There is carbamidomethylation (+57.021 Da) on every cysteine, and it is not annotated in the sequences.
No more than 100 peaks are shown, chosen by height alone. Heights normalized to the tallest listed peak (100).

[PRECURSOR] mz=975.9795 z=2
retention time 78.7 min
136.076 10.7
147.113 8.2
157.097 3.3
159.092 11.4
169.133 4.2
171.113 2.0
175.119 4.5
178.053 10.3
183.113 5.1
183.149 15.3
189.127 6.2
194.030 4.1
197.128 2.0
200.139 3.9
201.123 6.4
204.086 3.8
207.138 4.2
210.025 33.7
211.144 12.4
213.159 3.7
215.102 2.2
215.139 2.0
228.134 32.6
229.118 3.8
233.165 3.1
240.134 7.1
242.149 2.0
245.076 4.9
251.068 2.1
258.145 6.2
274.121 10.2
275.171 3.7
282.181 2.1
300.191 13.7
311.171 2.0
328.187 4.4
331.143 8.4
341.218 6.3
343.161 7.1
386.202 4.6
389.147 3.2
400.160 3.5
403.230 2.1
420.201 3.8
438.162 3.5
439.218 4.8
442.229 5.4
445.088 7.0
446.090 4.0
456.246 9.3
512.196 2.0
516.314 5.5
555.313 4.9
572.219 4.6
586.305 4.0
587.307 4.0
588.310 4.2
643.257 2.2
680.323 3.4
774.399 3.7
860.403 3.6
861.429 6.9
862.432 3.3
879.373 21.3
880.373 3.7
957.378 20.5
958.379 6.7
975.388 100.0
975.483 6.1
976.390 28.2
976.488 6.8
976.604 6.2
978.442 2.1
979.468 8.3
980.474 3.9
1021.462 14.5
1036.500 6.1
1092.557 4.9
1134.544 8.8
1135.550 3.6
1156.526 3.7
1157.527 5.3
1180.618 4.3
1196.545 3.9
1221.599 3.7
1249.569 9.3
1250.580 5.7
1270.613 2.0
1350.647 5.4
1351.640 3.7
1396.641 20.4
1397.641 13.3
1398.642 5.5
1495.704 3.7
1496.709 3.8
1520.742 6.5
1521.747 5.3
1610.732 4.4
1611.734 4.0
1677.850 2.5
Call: LNLDVFDLCSEELQQK - almost certain
PTMs: only the fixed ones
Mass error: +2.1 ppm
Bonds covered: 13 of 15
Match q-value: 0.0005
Source protein: Ubiquitin carboxyl-terminal hydrolase (PLOB_00011280, A0ABN8NC99)
Protein's organism: Porites lobata
Cleavage: one end was not made by the enzyme
Residues the ladder does not order: L1-N2
Peak labels: 147.113 [y1], 200.139 [a2], 228.134 [b2], 258.145 [y2-NH3], 275.171 [y2], 328.187 [internal LDV], 341.218 [b3], 343.161 [internal NLD], 386.202 [y3-NH3], 389.147 [internal DLC], 403.230 [y3], 439.218 [b4-NH3], 442.229 [internal NLDV], 456.246 [b4], 516.314 [y4], 555.313 [b5], 774.399 [y6], 861.429 [y7], 862.432 [y7 13C], 1021.462 [y8], 1134.544 [y9], 1135.550 [y9 13C], 1249.569 [y10], 1250.580 [y10 13C], 1396.641 [y11], 1397.641 [y11 13C], 1398.642 [y11 13C2], 1495.704 [y12], 1496.709 [y12 13C], 1610.732 [y13], 1611.734 [y13 13C]

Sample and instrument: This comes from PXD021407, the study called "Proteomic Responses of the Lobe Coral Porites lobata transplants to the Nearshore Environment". The biological material was derived from Porites lobata. The sample: material: coral fragment; extract: host S9 post-mitochondrial protein fraction, tryptic digest. The peptides come from proteins digested with trypsin. The peptide ions were fragmented by HCD; the mass spectrometer was Q Exactive.